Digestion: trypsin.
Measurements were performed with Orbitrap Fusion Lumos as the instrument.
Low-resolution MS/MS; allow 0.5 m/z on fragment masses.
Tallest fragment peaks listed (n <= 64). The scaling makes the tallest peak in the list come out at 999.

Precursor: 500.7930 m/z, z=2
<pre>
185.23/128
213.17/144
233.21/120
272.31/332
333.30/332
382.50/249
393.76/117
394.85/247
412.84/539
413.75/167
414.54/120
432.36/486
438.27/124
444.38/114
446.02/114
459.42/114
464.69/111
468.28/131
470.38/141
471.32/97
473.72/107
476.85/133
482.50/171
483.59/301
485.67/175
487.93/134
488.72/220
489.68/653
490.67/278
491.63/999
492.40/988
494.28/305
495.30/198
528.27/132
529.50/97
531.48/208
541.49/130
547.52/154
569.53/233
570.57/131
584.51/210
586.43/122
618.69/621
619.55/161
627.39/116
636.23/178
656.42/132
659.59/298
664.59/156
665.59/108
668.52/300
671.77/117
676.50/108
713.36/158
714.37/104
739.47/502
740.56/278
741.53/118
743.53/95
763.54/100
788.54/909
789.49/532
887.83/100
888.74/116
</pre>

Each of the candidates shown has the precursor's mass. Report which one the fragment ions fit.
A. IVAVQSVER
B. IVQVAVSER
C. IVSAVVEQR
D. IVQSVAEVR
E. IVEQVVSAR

Select E (IVEQVVSAR). Looking at matched b and y ions, we get 7 for A, 6 for B, 9 for C, 5 for D and 12 for E.

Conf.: 99%
Labelled peaks: 185.23: a2, 213.17: b2, 333.30: y3, 394.85: y7^2, 432.36: y4, 444.38: y8^2, 470.38: b4, 491.63: parent-H2O^2, 531.48: y5, 569.53: b5, 659.59: y6, 668.52: b6, 788.54: y7, 789.49: y7 iso1